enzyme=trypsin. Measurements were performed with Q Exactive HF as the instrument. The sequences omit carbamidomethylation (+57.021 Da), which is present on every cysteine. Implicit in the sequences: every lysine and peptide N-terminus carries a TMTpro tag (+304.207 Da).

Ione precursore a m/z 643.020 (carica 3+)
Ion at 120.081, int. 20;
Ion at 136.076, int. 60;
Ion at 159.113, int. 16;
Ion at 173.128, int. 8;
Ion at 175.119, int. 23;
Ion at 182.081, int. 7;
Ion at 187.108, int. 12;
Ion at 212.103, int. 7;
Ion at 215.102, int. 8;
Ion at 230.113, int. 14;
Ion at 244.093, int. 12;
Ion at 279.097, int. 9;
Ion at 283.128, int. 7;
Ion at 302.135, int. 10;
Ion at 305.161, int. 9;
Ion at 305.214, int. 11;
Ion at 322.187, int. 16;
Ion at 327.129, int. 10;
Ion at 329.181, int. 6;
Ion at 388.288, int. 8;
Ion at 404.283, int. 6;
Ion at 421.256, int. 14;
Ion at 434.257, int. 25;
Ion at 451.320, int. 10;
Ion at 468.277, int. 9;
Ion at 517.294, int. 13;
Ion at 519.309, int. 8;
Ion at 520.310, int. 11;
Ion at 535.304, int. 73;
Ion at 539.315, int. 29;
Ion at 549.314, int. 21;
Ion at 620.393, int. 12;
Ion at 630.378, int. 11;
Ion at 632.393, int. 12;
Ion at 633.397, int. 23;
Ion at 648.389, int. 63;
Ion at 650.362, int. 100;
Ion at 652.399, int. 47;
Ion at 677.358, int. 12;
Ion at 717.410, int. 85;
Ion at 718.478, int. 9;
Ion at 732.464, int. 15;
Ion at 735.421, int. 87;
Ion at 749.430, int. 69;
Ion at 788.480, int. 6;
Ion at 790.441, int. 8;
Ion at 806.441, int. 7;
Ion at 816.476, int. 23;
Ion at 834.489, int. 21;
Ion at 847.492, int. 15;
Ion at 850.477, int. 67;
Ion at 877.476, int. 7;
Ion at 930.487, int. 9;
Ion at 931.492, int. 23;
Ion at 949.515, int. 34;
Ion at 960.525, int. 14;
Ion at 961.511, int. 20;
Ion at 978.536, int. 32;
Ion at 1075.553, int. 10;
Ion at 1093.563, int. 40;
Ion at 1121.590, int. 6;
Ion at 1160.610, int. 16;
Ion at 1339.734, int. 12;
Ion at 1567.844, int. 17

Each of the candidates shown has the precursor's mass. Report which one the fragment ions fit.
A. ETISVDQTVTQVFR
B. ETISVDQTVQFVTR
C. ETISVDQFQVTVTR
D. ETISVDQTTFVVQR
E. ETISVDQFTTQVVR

The peptide is ETISVDQTVTQVFR (A). b and y ions matched in the spectrum: 15 for A, 12 for B, 10 for C, 11 for D and 10 for E.

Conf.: secure, 99%
Fragment matches:
ion	m/z
imm. F	120.08
int. SV-CO	159.11
y1	175.12
int. SV	187.11
int. QT-H2O	212.10
int. VD	215.10
int. QT	230.11
int. DQ	244.09
int. SVD	302.14
y2-NH3	305.16
tag ion	305.21
y2	322.19
int. QTV	329.18
y3	421.26
b1	434.26
b2-H2O	517.29
b2	535.30
y4	549.31
a3	620.39
b3-H2O	630.38
b3	648.39
y5	650.36
b4-H2O	717.41
b4	735.42
y6	749.43
b5-H2O	816.48
b5	834.49
y7	850.48
b6	949.52
y8-H2O	960.53
y8-NH3	961.51
y8	978.54
y9-H2O	1075.55
y9	1093.56
b8-H2O	1160.61